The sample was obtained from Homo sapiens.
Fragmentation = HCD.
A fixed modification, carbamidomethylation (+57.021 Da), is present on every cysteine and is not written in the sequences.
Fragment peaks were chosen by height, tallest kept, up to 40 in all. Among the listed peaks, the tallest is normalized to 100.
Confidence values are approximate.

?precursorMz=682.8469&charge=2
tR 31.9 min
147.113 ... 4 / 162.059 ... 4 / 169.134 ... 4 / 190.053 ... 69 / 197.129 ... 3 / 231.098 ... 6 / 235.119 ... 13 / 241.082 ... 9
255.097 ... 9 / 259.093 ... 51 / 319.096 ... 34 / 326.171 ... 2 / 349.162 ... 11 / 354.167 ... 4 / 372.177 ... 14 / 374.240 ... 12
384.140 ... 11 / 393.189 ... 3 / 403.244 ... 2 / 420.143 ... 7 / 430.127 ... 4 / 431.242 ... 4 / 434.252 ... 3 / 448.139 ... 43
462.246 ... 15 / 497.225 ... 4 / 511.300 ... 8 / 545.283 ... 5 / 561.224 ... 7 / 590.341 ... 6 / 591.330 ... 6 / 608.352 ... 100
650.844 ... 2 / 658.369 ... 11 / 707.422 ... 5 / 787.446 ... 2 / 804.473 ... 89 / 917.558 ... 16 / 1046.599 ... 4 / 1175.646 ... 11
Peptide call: [Acetyl]-M[Oxidation]EELPVPHNIK
How sure: 99%
Close rivals: none found
PTMs: acetylation on the N-terminus and oxidation on M1 | Elemental formula: C60H97N15O19S | Matched intensity: 97% | Cleavages seen: 9 of 10 | Precursor neutral mass: 1363.679 Da | Order not shown by the fragments: N9-I10
Matched peaks:
y1	147.113
a1	162.059
PV-28 internal	169.134
b1	190.053
PV internal	197.129
EE-28 internal	231.098
PH internal	235.119
EE-18 internal	241.082
b2-64	255.097
EE internal	259.093
b2	319.096
PHN internal	349.162
EEL-18 internal	354.167
EEL internal	372.177
y3	374.240
b3-64	384.140
a3	420.143
b3-18	430.127
PVPH internal	431.242
b3	448.139
PHNI internal	462.246
b4-64	497.225
y4	511.300
PVPHN internal	545.283
b4	561.224
y5-17	591.330
y5	608.352
p-64(2+)	650.844
PVPHNI internal	658.369
y6	707.422
y7-17	787.446
y7	804.473
y8	917.558
y9	1046.599
y10	1175.646